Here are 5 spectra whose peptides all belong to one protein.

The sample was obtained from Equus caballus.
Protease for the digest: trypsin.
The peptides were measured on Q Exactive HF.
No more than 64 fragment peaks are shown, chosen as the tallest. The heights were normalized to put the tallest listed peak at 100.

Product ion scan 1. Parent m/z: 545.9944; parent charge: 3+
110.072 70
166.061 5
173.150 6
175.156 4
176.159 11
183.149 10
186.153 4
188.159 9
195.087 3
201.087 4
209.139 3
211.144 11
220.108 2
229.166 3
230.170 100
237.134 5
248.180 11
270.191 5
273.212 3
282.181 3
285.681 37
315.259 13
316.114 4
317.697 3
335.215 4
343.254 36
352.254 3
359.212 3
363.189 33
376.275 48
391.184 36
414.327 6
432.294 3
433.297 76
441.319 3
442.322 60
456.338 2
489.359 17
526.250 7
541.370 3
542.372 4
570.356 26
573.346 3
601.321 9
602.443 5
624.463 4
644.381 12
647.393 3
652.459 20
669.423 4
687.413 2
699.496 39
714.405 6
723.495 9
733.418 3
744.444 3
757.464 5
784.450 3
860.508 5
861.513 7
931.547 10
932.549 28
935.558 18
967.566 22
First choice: [+229.1629]-LVPLAEDVHGK[+229.1629] [very strong]
Marked peaks: 110.072 H immonium | 183.149 internal PL-CO | 195.087 internal HG | 201.087 internal AE | 209.139 internal VH-CO | 211.144 internal PL | 230.170 intact tag | 237.134 internal VH | 282.181 internal PLA | 285.681 y3(2+) | 315.259 a1 | 316.114 internal AED | 335.215 y4(2+) | 343.254 b1 | 376.275 y1 | 414.327 a2 | 433.297 y2 | 442.322 b2 | 526.250 internal PLAED | 570.356 y3 | 624.463 a4 | 652.459 b4 | 669.423 y4 | 723.495 b5 | 784.450 y5 | 967.566 b7

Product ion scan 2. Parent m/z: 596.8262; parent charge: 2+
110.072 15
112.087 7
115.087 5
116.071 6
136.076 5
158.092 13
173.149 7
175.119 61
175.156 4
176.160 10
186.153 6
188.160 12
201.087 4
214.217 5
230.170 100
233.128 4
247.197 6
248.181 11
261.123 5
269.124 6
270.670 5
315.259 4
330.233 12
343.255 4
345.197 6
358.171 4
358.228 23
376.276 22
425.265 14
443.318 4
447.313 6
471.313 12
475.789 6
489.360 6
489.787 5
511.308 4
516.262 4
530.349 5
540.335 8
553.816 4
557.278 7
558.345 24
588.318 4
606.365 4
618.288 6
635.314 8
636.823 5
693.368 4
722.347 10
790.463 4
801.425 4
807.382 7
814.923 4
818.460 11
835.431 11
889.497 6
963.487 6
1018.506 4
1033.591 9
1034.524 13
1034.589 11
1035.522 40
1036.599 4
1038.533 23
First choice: [+229.1629]-QLSPYAER [very strong]
Marked peaks: 112.087 R-NH3 immonium | 136.076 Y immonium | 158.092 y1-NH3 | 175.119 y1 | 230.170 intact tag | 261.123 y4-NH3(2+) | 330.233 a1 | 358.171 y3-NH3 | 358.228 b1 | 443.318 a2 | 471.313 b2 | 530.349 a3 | 540.335 b3-H2O | 558.345 b3 | 588.318 prec-NH3(2+) | 618.288 y5-NH3 | 635.314 y5 | 722.347 y6 | 790.463 a5 | 818.460 b5 | 835.431 y7 | 889.497 b6

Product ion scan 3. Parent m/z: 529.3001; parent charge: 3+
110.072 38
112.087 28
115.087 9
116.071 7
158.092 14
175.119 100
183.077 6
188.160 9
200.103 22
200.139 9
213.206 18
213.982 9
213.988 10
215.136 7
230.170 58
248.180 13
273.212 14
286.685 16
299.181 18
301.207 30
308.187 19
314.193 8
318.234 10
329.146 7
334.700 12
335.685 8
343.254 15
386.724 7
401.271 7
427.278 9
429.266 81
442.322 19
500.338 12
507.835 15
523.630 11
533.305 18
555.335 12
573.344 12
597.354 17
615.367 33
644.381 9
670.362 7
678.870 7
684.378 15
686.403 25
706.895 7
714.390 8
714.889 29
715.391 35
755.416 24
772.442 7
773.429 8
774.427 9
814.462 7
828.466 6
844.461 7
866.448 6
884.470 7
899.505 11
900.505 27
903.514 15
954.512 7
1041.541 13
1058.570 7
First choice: [+229.1629]-AQVSAQAEQLRR [very strong]
Marked peaks: 112.087 R-NH3 immonium | 158.092 y1-NH3 | 175.119 y1 | 200.103 internal AQ | 230.170 intact tag | 273.212 a1 | 286.685 y4(2+) | 301.207 b1 | 314.193 y2-NH3 | 329.146 internal QAE | 386.724 y6(2+) | 401.271 a2 | 427.278 y3-NH3 | 429.266 b2 | 500.338 a3 | 523.630 prec-NH3(3+) | 555.335 y4-NH3 | 597.354 b4-H2O | 615.367 b4 | 684.378 y5-NH3 | 686.403 b5 | 755.416 y6-NH3 | 772.442 y6 | 814.462 b6 | 900.505 y7 | 954.512 y8-NH3 | 1041.541 y9-NH3 | 1058.570 y9

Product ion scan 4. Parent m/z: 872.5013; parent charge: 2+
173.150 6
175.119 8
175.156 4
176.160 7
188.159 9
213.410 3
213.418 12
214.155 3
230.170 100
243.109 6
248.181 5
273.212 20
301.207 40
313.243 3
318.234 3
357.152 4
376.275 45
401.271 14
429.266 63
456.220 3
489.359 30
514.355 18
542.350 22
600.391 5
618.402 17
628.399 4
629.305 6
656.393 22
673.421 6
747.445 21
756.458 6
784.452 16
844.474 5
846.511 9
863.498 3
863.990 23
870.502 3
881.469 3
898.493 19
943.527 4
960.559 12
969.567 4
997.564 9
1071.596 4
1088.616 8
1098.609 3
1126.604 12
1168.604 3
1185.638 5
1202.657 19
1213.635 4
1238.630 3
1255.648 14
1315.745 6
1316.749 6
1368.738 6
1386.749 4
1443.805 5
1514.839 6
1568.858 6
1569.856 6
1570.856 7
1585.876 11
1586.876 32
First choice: [+229.1629]-AQINQNVEELK[+229.1629] [very strong]
Marked peaks: 230.170 intact tag | 243.109 internal NQ | 273.212 a1 | 301.207 b1 | 357.152 internal NQN | 376.275 y1 | 401.271 a2 | 429.266 b2 | 456.220 internal NQNV | 489.359 y2 | 514.355 a3 | 542.350 b3 | 600.391 y3-H2O | 618.402 y3 | 628.399 a4 | 656.393 b4 | 747.445 y4 | 756.458 a5 | 784.452 b5 | 846.511 y5 | 863.498 prec-H2O(2+) | 863.990 prec-NH3(2+) | 870.502 a6 | 881.469 b6-NH3 | 898.493 b6 | 943.527 y6-NH3 | 960.559 y6 | 969.567 a7 | 997.564 b7 | 1071.596 y7-NH3 | 1088.616 y7 | 1098.609 a8 | 1126.604 b8 | 1185.638 y8-NH3 | 1202.657 y8 | 1238.630 b9-NH3 | 1255.648 b9 | 1315.745 y9 | 1316.749 y9 isotope | 1368.738 b10 | 1443.805 y10

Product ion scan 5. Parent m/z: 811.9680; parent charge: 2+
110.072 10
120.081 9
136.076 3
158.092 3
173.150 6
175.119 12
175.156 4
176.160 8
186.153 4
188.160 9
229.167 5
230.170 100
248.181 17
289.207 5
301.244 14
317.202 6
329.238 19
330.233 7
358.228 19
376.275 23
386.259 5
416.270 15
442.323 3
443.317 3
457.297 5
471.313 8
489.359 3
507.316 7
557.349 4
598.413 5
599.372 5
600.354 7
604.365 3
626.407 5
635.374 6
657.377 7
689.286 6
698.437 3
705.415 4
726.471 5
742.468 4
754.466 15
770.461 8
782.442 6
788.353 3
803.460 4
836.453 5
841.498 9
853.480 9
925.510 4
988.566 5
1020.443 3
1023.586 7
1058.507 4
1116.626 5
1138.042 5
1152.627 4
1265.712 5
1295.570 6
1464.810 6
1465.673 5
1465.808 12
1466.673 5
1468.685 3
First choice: [+229.1629]-QLEGLAFQMK[+229.1629] [very strong]
Marked peaks: 120.081 F immonium | 230.170 intact tag | 330.233 a1 | 358.228 b1 | 376.275 y1 | 443.317 a2 | 471.313 b2 | 507.316 y2 | 600.354 b3 | 635.374 y3 | 657.377 b4 | 742.468 a5 | 770.461 b5 | 782.442 y4 | 803.460 prec-NH3(2+) | 836.453 y5-NH3 | 841.498 b6 | 853.480 y5 | 988.566 b7 | 1023.586 y7 | 1116.626 b8 | 1152.627 y8 | 1265.712 y9

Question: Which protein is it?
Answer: Apolipoprotein A-IV (APOA4, F6RZ27).

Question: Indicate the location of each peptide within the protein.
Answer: AQVSAQAEQLRR (147-158), QLSPYAER (159-166), AQINQNVEELK (191-201), QLEGLAFQMK (240-249), LVPLAEDVHGK (270-280).

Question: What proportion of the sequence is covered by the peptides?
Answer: They cover 14% of the protein, 52 of its 384 residues.